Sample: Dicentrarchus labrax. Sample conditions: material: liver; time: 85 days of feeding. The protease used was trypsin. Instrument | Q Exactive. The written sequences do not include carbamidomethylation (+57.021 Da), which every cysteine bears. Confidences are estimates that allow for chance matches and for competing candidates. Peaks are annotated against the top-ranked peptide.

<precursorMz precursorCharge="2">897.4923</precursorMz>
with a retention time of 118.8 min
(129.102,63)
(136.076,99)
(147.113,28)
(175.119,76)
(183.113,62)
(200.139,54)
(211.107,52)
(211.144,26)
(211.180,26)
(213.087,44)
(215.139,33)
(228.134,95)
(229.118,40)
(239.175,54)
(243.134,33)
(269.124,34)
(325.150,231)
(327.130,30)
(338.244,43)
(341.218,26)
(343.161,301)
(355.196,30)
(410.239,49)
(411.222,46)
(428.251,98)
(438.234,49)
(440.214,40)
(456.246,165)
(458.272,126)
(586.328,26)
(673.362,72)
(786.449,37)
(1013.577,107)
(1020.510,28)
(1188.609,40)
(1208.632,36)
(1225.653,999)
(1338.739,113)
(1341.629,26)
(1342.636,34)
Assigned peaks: 175.119 y1 +R | 458.272 y4 +PSV | 586.328 y5 +Q | 673.362 y6 +S | 786.449 y7 +L | 1013.577 y9 +NL | 1225.653 y11 +PD | 1338.739 y12 +L | 229.118 b2 +EV | 343.161 b3 +N | 456.246 b4 +L | 211.107 b2-H2O | 325.150 b3-H2O | 438.234 b4-H2O | 428.251 a4 | 200.139 internal NL-CO | 211.144 internal LP | 213.087 internal PD | 228.134 internal NL | 327.130 internal PDN | 341.218 internal NLL | 440.214 internal LPDN
Candidate: EVNLLPDNLLSQPSVR
Probability correct: 0.99
Modified residues: none
Mass error: +1.0 ppm
Cleavages seen: 10 of 15
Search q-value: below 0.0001